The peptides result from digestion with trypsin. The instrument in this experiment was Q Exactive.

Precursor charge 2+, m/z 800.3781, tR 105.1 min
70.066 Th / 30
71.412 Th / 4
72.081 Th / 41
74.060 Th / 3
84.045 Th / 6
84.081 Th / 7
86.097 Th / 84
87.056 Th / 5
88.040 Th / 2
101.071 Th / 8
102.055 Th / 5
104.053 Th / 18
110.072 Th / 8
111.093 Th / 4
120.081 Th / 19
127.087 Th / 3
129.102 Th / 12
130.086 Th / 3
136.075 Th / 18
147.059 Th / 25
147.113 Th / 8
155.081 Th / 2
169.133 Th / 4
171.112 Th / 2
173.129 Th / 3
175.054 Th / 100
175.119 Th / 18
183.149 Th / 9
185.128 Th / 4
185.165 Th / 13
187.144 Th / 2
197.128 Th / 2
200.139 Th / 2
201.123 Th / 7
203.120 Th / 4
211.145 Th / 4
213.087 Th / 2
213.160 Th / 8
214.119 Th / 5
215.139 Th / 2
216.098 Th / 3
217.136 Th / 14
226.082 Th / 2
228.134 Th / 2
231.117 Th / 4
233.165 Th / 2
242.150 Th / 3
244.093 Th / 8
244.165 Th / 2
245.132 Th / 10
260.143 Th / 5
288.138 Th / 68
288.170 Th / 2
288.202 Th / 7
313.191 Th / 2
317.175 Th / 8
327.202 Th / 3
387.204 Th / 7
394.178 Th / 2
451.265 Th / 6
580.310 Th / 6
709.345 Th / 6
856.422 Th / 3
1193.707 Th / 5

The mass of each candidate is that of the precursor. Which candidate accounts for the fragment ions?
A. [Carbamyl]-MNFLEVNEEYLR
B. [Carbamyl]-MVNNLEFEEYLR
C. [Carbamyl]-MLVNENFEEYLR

Choice C ([Carbamyl]-MLVNENFEEYLR).

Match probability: 90%
Matched peaks: 175.119: y1 +R, 288.202: y2 +L, 451.265: y3 +Y, 580.310: y4 +E, 709.345: y5 +E, 856.422: y6 +F, 175.054: b1 +[Carbamyl]-M, 288.138: b2 +L, 387.204: b3 +V, 147.059: a1, 260.143: a2, 185.165: LV-CO internal, 213.160: LV internal, 214.119: VN internal, 216.098: NE-CO internal, 226.082: NE-H2O internal, 244.093: NE internal, 327.202: LVN internal, 72.081: immonium V, 84.045: immonium E-H2O, 86.097: immonium L/I, 87.056: immonium N, 102.055: immonium E, 104.053: immonium M, 120.081: immonium F, 136.075: immonium Y